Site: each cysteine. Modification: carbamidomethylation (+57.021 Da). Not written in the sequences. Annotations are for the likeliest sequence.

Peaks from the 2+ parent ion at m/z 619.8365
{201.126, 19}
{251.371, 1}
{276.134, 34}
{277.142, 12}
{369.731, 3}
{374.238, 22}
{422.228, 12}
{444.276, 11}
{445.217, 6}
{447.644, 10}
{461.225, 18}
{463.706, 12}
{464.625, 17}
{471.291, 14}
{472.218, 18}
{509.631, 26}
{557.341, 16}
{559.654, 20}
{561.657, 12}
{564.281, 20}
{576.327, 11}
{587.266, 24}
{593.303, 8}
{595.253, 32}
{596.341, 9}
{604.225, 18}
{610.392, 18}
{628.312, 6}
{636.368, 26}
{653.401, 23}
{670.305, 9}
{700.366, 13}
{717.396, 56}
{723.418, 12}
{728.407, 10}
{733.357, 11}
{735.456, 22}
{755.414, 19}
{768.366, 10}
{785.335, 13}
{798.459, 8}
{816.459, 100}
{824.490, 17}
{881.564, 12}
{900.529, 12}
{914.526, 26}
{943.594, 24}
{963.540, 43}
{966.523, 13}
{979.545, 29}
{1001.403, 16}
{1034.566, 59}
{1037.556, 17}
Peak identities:
mz,ion
374.238,y3 +NLK
471.291,y4 +P
717.396,y6 +VM[Oxidation]
816.459,y7 +V
963.540,y8 +F
1034.566,y9 +A
276.134,b3 +GFA
768.366,b7
700.366,y6-17
472.218,int. M[Oxidation]PNL
Best match: GFAFVVM[Oxidation]PNLK
Reliability: 0.99
Theoretical neutral mass: 1237.6529 Da | Cleavages seen: 6 of 10 | Neutral mass: 1237.658 Da | Order not shown by the fragments: G1-F2, V6-M7, N9-K11

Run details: The proteins underwent trypsin digestion. MS instrument: timsTOF Pro.